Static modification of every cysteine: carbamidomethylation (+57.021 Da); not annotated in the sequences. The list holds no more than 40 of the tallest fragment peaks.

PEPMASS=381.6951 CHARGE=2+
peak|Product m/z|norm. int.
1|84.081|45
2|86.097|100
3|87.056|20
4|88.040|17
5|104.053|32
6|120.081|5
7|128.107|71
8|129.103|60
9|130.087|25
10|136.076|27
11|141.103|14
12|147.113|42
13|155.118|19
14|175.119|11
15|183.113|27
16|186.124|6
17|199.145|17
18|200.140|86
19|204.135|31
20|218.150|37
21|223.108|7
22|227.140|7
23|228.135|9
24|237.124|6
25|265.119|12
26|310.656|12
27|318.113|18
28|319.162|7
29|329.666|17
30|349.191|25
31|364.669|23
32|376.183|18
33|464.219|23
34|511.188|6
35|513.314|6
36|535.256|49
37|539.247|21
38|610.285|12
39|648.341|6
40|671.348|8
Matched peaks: 147.113 is y1 | 218.150 is y2 | 349.191 is y3 | 464.219 is y4 | 535.256 is y5 | 648.341 is y6 | 228.135 is b2 | 129.103 is y1-H2O | 130.087 is y1-NH3 | 87.056 is a1 | 200.140 is a2 | 318.113 is int ADM | 84.081 is imm(K-NH3) | 86.097 is imm(L/I) | 88.040 is imm(D) | 104.053 is imm(M)
Matches:
- NLADMAK | 99%
Elemental formula: C31H55N9O11S; Calculated mass: 761.3742 Da; Error: +1.9 ppm; Intensity explained: 60%; Bonds covered: 6 of 6; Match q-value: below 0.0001; Observed mass: 761.376 Da; Residues whose order the peaks leave open: none

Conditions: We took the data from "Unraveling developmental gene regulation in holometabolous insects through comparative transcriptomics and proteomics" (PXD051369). Origin (species): Bombyx mori. Sample details: material: whole animal; time: pupa, day 3 post-pupation; stage: pupa. Digestion: trypsin. The instrument in this experiment was Orbitrap Exploris 480; ions were fragmented by HCD.